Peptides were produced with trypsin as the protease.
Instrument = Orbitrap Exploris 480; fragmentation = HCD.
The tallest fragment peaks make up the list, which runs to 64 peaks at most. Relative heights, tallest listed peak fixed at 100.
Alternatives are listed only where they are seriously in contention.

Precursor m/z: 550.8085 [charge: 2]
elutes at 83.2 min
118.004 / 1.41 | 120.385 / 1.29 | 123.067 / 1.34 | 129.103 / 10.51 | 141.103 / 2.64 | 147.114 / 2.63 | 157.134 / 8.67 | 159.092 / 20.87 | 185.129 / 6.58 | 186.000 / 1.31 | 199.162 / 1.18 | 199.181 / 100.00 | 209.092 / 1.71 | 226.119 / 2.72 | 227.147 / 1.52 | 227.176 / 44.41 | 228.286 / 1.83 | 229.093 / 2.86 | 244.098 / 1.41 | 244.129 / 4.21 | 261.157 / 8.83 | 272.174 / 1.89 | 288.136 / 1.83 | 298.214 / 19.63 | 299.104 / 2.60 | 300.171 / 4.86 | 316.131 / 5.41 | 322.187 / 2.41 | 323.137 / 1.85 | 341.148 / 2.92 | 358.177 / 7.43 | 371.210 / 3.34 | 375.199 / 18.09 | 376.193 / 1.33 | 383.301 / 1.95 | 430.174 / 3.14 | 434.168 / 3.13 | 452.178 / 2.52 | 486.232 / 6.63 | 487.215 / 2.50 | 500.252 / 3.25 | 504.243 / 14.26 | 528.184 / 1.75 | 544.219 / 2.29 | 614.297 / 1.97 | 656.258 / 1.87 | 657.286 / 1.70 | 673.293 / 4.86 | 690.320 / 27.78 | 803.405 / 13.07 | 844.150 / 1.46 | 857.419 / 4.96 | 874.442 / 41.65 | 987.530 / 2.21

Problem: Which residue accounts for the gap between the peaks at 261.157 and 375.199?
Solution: The separation is 114.042, consistent with asparagine (N) at residue mass 114.043.

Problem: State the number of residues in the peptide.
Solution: 9 residues.

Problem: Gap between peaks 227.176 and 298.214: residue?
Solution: Taking the difference yields 71.038, in agreement with alanine (A), residue mass 71.037.

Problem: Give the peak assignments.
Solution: 129.103 [y1-H2O], 147.114 [y1], 157.134 [IA-CO internal], 159.092 [W immonium], 185.129 [IA internal], 199.181 [a2], 227.176 [b2], 229.093 [NN internal], 244.129 [y2-NH3], 261.157 [y2], 272.174 [LW-CO internal], 288.136 [WE-CO internal], 298.214 [b3], 300.171 [LW internal], 316.131 [WE internal], 358.177 [y3-NH3], 371.210 [ALW internal], 375.199 [y3], 430.174 [WEN internal], 486.232 [y4-H2O], 487.215 [y4-NH3], 500.252 [ALWE internal], 504.243 [y4], 544.219 [WENN internal], 673.293 [y5-NH3], 690.320 [y5], 803.405 [y6], 857.419 [y7-NH3], 874.442 [y7], 987.530 [y8]

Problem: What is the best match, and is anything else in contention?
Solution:
- LIALWENNK | 0.99

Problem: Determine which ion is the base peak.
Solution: mz=199.181; ion=a2; description=the first 2 residues (LI), charge 1+, minus CO

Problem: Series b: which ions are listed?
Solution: b2 and b3.

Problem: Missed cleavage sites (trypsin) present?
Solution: None were missed.